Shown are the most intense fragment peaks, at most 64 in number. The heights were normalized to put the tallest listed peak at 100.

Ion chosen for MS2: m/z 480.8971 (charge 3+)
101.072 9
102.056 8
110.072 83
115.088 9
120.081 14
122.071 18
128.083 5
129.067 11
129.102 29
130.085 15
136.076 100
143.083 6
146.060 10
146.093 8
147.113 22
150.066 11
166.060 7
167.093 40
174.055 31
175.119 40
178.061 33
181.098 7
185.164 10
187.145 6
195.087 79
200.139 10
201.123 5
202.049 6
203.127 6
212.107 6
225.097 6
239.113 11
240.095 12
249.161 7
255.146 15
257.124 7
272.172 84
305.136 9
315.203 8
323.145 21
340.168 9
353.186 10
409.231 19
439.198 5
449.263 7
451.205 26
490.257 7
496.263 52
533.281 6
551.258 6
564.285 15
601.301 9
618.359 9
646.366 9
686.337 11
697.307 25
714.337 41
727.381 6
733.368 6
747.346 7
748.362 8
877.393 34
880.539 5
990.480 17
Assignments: immonium Y (136.076), immonium H (110.072), b5 (714.337), y1 (175.119), b6 (877.393), y3 (451.205), b5-NH3 (697.307), b7 (990.480), y4 (564.285), a5 (686.337), immonium Q (101.072), immonium E (102.056), b6++ (439.198)
What it could be:
#1 VHYQWYLM(+15.99)ER - 0.70

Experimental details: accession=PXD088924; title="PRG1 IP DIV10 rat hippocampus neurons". This one is from Rattus norvegicus. Experimental condition: material: primary hippocampal neurons, immunoprecipitate; time: 10 days in vitro. Protein digestion was performed with trypsin. Measurements were performed with Q Exactive HF-X as the instrument. The software merged each recognised isotope cluster into one peak at charge 1.